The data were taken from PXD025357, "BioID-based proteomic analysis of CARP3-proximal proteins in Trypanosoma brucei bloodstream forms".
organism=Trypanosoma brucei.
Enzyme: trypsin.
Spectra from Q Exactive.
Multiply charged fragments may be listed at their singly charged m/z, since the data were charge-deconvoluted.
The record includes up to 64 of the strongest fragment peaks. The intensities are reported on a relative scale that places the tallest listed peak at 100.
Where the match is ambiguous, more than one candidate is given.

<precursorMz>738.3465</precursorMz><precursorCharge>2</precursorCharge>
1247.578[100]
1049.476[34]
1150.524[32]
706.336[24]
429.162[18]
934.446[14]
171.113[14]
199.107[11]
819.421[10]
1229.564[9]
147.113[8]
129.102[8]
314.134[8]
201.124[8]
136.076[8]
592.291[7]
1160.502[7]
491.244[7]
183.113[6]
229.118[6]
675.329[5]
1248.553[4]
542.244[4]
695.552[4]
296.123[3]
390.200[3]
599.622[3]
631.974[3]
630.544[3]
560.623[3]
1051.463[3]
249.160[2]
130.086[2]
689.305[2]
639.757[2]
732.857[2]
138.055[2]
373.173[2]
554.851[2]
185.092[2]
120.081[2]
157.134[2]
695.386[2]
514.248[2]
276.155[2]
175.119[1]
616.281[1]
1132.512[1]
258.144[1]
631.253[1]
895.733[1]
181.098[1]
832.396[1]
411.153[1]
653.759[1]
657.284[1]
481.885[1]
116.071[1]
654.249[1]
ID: LDPTDDINTTNEK
Est. probability: 0.99
Mods: none | Calculated mass: 1474.6787 Da | Error: -0.2 ppm | Matched intensity: 81% | Bond coverage: 11 of 12 | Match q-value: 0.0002 | Species: Trypanosoma brucei | Stretches of unproven order: L1-D2
What each peak is:
1247.578[100] <y11>
1049.476[34] <y9>
1150.524[32] <y10>
706.336[24] <y6>
429.162[18] <internal DPTD>
934.446[14] <y8>
171.113[14] <internal PT-CO>
199.107[11] <internal PT>
819.421[10] <y7>
1229.564[9] <y11-H2O>
147.113[8] <y1>
129.102[8] <y1-H2O>
314.134[8] <internal DPT>
201.124[8] <a2>
136.076[8] <n/a>
592.291[7] <y5>
1160.502[7] <n/a>
491.244[7] <y4>
183.113[6] <n/a>
229.118[6] <b2>
675.329[5] <n/a>
1248.553[4] <n/a>
542.244[4] <b5>
695.552[4] <n/a>
296.123[3] <internal DPT-H2O>
390.200[3] <y3>
599.622[3] <n/a>
631.974[3] <n/a>
630.544[3] <n/a>
560.623[3] <n/a>
1051.463[3] <n/a>
249.160[2] <n/a>
130.086[2] <y1-NH3>
689.305[2] <y6-NH3>
639.757[2] <n/a>
732.857[2] <n/a>
138.055[2] <n/a>
373.173[2] <y3-NH3>
554.851[2] <n/a>
185.092[2] <n/a>
120.081[2] <n/a>
157.134[2] <n/a>
695.386[2] <n/a>
514.248[2] <a5>
276.155[2] <y2>
175.119[1] <n/a>
616.281[1] <n/a>
1132.512[1] <y10-H2O>
258.144[1] <y2-H2O>
631.253[1] <n/a>
895.733[1] <n/a>
181.098[1] <internal PT-H2O>
832.396[1] <n/a>
411.153[1] <n/a>
653.759[1] <n/a>
657.284[1] <n/a>
481.885[1] <n/a>
116.071[1] <n/a>
654.249[1] <n/a>